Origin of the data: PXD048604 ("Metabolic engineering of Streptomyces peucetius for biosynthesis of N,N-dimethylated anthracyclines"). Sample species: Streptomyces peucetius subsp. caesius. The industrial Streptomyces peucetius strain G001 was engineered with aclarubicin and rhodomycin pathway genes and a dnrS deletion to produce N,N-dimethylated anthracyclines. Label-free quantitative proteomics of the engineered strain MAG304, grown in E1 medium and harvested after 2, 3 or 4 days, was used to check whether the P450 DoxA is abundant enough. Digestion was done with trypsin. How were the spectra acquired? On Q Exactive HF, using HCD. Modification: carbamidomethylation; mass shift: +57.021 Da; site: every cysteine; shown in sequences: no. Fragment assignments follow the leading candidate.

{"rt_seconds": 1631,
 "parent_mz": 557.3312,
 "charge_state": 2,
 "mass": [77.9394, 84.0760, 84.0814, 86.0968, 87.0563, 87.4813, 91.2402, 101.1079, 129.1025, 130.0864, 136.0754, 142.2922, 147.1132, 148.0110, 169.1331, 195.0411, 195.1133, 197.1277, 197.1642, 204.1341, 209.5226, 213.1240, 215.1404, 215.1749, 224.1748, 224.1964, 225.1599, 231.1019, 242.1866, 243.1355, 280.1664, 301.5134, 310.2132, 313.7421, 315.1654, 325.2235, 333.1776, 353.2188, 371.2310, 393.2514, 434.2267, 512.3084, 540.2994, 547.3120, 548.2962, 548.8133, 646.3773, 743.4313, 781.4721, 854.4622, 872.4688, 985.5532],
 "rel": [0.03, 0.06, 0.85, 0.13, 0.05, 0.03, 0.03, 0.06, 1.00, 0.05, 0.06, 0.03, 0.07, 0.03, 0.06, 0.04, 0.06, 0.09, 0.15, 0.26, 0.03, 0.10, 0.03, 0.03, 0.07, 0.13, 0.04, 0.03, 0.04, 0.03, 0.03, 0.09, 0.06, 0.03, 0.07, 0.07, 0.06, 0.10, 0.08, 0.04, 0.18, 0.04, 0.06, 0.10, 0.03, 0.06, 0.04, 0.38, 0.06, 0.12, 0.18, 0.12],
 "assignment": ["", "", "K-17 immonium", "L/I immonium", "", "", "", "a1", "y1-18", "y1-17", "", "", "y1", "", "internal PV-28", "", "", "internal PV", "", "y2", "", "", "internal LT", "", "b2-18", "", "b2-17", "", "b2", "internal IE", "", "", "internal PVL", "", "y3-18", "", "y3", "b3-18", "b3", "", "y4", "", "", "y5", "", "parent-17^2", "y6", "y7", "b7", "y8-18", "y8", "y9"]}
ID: KIEPVLTEGK
Conf.: 99%
Formula: C50H88N12O16
Calculated mass: 1112.6441 Da
Neutral mass: 1112.648 Da
Residues whose order the peaks leave open: none